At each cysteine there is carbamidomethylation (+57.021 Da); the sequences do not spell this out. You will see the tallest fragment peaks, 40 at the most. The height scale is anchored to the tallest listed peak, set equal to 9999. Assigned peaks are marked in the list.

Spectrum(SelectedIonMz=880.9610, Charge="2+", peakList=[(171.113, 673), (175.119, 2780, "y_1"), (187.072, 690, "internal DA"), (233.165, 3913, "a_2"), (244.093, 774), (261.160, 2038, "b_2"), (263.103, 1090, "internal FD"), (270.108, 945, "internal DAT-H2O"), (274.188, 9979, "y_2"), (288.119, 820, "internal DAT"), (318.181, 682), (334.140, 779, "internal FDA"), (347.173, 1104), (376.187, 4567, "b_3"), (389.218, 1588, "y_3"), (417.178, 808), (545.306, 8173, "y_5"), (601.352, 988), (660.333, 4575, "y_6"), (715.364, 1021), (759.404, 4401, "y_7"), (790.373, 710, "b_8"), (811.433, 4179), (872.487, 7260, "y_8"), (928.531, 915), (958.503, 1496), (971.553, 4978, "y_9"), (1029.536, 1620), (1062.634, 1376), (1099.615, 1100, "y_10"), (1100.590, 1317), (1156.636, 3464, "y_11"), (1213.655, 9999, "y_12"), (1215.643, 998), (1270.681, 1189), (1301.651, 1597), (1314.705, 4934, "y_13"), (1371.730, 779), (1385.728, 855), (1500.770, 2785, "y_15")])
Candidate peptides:
* LFDATGGQVLVDGVDVR	firm, 99%
PTMs: none; Elemental formula: C77H125N21O26; Calculated mass: 1759.9105 Da; Precursor mass error: -1.7 ppm; Matched intensity: 78%; Protein's organism: Streptomyces rimosus; Precursor neutral mass: 1759.907 Da

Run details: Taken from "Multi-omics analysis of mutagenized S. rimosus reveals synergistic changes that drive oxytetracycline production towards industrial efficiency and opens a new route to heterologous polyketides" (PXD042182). Sampled organism(s): Streptomyces rimosus subsp. rimosus. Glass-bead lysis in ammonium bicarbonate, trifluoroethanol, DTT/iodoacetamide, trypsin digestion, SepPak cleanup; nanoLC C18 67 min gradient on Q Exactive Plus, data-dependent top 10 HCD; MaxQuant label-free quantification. Experimental condition: material: cells. Digestion: trypsin. Processing: isotope clusters collapsed and converted to charge 1; other peaks left as measured.